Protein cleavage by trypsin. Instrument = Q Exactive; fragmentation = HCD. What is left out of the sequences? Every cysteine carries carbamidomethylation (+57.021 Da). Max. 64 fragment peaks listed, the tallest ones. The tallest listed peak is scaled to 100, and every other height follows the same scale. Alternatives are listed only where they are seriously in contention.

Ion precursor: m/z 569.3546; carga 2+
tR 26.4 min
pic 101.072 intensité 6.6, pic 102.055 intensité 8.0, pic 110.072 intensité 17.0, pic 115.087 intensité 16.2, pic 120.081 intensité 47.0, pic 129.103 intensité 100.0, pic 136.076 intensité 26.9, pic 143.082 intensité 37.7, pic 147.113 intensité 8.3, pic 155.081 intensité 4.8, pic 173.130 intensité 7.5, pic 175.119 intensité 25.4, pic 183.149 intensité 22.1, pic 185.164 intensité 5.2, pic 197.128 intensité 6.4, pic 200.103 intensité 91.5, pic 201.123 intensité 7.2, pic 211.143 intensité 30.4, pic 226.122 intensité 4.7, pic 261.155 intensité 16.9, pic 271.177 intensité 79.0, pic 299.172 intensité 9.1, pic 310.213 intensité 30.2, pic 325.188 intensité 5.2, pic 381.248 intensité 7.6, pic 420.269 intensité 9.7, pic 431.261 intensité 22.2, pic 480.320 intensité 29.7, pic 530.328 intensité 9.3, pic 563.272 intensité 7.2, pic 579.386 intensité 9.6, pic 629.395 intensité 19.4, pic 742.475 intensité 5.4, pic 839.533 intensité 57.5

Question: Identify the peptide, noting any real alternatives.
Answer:
#1 AQVPLVVAVNK	99%

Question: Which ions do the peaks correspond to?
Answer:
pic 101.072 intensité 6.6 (immonium Q), pic 102.055 intensité 8.0 (none), pic 110.072 intensité 17.0 (none), pic 115.087 intensité 16.2 (none), pic 120.081 intensité 47.0 (none), pic 129.103 intensité 100.0 (y1-H2O), pic 136.076 intensité 26.9 (none), pic 143.082 intensité 37.7 (none), pic 147.113 intensité 8.3 (y1), pic 155.081 intensité 4.8 (none), pic 173.130 intensité 7.5 (none), pic 175.119 intensité 25.4 (none), pic 183.149 intensité 22.1 (PL-CO internal), pic 185.164 intensité 5.2 (none), pic 197.128 intensité 6.4 (VP internal), pic 200.103 intensité 91.5 (b2), pic 201.123 intensité 7.2 (none), pic 211.143 intensité 30.4 (PL internal), pic 226.122 intensité 4.7 (none), pic 261.155 intensité 16.9 (y2), pic 271.177 intensité 79.0 (a3), pic 299.172 intensité 9.1 (b3), pic 310.213 intensité 30.2 (VPL internal), pic 325.188 intensité 5.2 (QVP internal), pic 381.248 intensité 7.6 (none), pic 420.269 intensité 9.7 (y8++), pic 431.261 intensité 22.2 (y4), pic 480.320 intensité 29.7 (PLVVA internal), pic 530.328 intensité 9.3 (y5), pic 563.272 intensité 7.2 (none), pic 579.386 intensité 9.6 (PLVVAV internal), pic 629.395 intensité 19.4 (y6), pic 742.475 intensité 5.4 (y7), pic 839.533 intensité 57.5 (y8)

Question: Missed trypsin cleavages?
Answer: No site was missed.